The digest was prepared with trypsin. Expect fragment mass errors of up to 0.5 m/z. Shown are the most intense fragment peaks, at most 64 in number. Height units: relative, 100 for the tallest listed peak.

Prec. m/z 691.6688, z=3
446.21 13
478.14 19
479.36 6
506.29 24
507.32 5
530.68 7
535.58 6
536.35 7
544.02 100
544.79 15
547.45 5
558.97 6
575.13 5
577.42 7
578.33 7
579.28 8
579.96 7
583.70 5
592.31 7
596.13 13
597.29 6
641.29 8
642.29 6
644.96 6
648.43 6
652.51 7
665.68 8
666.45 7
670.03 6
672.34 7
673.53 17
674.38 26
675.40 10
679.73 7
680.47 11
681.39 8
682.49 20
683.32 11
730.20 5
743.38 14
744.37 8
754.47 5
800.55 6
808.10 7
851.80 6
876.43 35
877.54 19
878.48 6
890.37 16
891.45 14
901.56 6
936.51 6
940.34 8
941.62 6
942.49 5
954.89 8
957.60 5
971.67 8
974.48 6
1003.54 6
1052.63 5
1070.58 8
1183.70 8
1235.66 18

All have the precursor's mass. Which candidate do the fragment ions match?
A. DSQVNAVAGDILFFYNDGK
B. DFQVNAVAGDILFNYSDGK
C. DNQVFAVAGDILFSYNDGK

Option A: DSQVNAVAGDILFFYNDGK.

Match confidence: very high, 99%
Labelled peaks: y5 (596.13), y6 +F (743.38), y7 +F (890.37), y8 +L (1003.54), y9(2+) +I (558.97), y11(2+) +GD (644.96), y12(2+) +A (680.47), b5 (544.02), b10 (957.60), b11 +I (1070.58), b12 +L (1183.70), b12(2+) (592.31), y5-NH3 (579.28), y6 iso1 (744.37)